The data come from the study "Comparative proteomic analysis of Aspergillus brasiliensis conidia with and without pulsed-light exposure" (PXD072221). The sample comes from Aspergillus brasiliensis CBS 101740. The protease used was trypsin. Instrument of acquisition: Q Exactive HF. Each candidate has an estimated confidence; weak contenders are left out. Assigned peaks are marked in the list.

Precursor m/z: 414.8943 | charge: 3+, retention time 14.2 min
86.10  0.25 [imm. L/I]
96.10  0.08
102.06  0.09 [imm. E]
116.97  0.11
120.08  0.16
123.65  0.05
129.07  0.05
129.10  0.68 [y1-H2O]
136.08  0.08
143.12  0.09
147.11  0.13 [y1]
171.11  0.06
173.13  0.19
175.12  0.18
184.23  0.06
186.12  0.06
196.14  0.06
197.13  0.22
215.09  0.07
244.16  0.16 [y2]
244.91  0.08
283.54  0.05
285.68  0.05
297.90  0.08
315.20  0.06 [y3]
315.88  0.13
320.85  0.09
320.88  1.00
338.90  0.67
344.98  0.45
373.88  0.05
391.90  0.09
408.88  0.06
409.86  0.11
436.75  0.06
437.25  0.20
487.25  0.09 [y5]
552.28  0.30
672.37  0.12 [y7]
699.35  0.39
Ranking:
1. QLESLGKGDAPK (confidence 90%)
Molecular formula: C53H91N15O19; Calculated monoisotopic mass: 1241.6616 Da; Explained intensity: 23%; From protein: DUF6987 domain-containing protein (ASPBRDRAFT_130294, A0A1L9UDQ2); Protein positions: 10-21; Residues whose order the peaks leave open: Q1-L5, G6-K7, G8-D9